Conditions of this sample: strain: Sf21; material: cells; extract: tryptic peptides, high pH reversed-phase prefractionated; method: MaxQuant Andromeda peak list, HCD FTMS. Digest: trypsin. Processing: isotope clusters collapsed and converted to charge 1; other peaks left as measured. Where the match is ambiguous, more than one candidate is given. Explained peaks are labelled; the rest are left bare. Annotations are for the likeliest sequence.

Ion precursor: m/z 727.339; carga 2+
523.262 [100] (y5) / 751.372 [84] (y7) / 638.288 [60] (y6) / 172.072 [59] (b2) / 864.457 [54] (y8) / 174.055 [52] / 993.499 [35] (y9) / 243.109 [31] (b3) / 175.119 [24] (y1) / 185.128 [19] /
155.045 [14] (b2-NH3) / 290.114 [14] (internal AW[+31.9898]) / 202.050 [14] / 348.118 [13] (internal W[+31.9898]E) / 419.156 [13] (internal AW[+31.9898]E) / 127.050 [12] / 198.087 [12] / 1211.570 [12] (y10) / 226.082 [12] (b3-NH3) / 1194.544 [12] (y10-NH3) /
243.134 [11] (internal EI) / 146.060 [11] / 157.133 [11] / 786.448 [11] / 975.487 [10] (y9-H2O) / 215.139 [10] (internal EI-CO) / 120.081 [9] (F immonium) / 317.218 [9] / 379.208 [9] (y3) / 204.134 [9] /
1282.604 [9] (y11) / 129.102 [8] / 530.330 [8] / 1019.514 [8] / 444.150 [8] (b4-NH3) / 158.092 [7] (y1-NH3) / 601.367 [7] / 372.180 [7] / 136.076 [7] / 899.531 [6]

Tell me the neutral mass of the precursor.
1452.663 Da, calculated as (m/z − 1.00728) × 2.

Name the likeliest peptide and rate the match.
1. GNAW[+31.9898]EIIDGSGFR (prob. 90%)

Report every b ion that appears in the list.
b2 and b3.